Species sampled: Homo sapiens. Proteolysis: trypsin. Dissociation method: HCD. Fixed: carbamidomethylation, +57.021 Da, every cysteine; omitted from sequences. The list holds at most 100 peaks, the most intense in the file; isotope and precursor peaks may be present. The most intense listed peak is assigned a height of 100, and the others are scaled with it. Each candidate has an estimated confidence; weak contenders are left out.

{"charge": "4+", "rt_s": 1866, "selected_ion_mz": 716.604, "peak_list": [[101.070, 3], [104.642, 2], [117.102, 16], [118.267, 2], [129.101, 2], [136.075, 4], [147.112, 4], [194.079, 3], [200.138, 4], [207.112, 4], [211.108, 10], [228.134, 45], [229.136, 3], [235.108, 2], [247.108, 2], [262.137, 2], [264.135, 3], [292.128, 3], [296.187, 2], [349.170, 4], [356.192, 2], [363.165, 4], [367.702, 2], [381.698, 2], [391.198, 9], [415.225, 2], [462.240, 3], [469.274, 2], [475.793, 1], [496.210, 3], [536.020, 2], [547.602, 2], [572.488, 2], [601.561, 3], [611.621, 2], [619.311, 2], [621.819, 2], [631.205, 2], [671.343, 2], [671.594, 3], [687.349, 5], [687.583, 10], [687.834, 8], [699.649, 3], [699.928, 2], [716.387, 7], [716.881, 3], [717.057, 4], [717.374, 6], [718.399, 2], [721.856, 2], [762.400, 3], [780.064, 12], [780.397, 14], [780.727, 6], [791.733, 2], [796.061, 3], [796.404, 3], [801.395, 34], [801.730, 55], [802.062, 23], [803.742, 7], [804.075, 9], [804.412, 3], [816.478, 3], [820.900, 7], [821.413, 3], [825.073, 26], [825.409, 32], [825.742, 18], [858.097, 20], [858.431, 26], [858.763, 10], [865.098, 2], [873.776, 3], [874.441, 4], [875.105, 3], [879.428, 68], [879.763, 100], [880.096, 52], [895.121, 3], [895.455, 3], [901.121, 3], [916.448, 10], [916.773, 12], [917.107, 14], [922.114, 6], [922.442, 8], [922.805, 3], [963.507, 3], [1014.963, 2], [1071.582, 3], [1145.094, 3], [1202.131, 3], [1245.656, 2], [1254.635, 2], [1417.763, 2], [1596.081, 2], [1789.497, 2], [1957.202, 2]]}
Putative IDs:
* VQYAPERPGPQPTAETTRQFLM[+15.9949]SDK, 0.90
PTMs: oxidation on M22
Monoisotopic mass: 2862.3970 Da
Matched intensity: 64%
Organism: Homo sapiens
Measured neutral mass: 2862.387 Da
Order not fixed by the main ion series: P5-Q11, P12-T13, A14-E15, T16-L21
Explained peaks: 101.070: imm. Q, 129.101: y1-18, 136.075: imm. Y, 147.112: y1, 200.138: a2, 207.112: internal-YA-28, 211.108: b2-17, 228.134: b2, 229.136: b2 13C, 235.108: internal-YA, 262.137: y2, 264.135: internal-QY-28, 292.128: internal-QY, 349.170: y3, 363.165: internal-QYA, 391.198: b3, 462.240: b4, 496.210: y4, 547.602: y14^3+, 621.819: y10^2+, 721.856: y12^2+, 801.395: y21^3+, 801.730: y21^3+ 13C, 802.062: y21^3+ 13C2, 820.900: y14^2+, 825.073: y22^3+, 825.409: y22^3+ 13C, 825.742: y22^3+ 13C2, 879.428: y23^3+, 879.763: y23^3+ 13C, 880.096: y23^3+ 13C2, 922.114: y24^3+, 922.442: y24^3+ 13C